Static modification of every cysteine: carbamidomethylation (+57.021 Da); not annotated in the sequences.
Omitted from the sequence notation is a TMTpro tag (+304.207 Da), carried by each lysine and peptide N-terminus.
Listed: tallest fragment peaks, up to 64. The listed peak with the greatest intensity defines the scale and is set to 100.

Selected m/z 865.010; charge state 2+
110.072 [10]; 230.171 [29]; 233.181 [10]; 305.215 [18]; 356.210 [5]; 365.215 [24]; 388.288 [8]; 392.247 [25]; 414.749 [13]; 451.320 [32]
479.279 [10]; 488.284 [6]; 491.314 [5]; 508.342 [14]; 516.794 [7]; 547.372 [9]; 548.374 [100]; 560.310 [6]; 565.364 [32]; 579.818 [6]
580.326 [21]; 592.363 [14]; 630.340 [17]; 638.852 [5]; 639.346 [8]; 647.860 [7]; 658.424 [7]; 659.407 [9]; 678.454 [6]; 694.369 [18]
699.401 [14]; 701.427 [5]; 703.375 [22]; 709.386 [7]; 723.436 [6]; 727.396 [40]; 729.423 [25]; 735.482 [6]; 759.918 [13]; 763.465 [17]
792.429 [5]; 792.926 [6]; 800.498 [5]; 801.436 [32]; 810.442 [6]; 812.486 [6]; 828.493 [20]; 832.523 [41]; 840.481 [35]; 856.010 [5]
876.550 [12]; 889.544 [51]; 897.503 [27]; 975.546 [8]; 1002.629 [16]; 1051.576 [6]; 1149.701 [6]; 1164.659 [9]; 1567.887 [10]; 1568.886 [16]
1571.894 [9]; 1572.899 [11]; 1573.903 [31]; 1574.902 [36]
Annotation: y7 at 889.544; y6 at 832.523; b4 at 727.396; b5 at 840.481; y3 at 565.364; y1 at 451.320; b6 at 897.503; b1 at 392.247; b3 at 580.326; tag ion at 305.215; y8 at 1002.629; a4 at 699.401; y2 at 508.342; b2 at 479.279; b9 at 1164.659; b4-H2O at 709.386; y4 at 678.454; b8 at 1051.576; y9 at 1149.701; a5 at 812.486; precursor-H2O++ at 856.010; y2-NH3 at 491.314
Ranking: {"SSTFLGPGLGGK": "confident, 99%"}
Monoisotopic mass: 1728.0067 Da
Explained intensity: 41%
Backbone bonds with an ion: 10 of 11
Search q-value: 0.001
From protein: Transcription factor E2-alpha (TCF3, P15923)
Protein's organism: Homo sapiens
Measured neutral mass: 1728.005 Da
Cleavage: one end was not made by the enzyme

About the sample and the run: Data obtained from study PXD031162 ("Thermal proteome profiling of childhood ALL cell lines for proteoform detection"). The biological source of the sample is Homo sapiens. Cells heated 3 min at 8 temperatures (41–63 °C), freeze-thaw lysis, soluble fraction digested with Lys-C/trypsin, TMTpro 16-plex labeled (two cell lines per set), HiRIEF fractionation (pI 3-10), nanoLC C18 on Q Exactive HF, DDA top5 HCD. Experimental condition: material: cells; health: childhood B cell precursor acute lymphoblastic leukemia; extract: soluble protein after heat treatment; fraction: 57. The digesting enzyme was trypsin. For these measurements the instrument was Q Exactive HF and fragmentation was done by HCD.